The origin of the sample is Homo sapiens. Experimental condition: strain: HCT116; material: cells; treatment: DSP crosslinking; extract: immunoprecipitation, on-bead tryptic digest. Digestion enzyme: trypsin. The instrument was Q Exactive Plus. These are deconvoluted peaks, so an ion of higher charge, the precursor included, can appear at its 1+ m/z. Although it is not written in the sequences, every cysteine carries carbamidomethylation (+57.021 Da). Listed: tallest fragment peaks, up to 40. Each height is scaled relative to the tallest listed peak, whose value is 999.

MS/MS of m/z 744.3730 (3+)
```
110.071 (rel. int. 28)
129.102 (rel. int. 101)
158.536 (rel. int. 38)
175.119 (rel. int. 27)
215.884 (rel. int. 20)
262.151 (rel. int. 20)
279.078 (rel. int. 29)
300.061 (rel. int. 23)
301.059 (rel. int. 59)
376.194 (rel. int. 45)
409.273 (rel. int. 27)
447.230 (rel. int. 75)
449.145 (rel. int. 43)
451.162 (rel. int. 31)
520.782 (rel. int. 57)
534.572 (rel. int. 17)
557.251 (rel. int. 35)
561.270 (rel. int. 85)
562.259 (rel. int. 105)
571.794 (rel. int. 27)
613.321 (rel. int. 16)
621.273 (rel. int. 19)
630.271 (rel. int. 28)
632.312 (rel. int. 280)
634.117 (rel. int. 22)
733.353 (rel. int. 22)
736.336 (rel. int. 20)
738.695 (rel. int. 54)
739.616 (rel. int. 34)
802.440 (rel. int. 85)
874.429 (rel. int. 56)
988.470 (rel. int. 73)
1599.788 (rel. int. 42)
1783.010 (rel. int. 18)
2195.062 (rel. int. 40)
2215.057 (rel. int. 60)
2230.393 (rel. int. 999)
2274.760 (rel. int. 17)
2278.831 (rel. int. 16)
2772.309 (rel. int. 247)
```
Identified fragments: [(175.119, "y1"), (262.151, "y2"), (376.194, "y3"), (447.230, "y4"), (561.270, "y5"), (632.312, "y6"), (874.429, "y8"), (988.470, "y9"), (129.102, "b2(2+)"), (802.440, "b6"), (571.794, "b9(2+)"), (1599.788, "b13"), (613.321, "b10-H2O(2+)"), (738.695, "parent-NH3(3+)")]
Hits:
#1 KKVW(+31.99)LDPNETNEIANANSR (strong)
Elemental formula: C94H151N29O34
Calculated monoisotopic mass: 2230.0978 Da
Matched intensity: 32%
Backbone bonds with an ion: 11 of 18
Source protein: Large ribosomal subunit protein eL19 (RPL19, P84098)
Protein's organism: Homo sapiens
Stretches of unproven order: V3-D6, P7-E9, E12-I13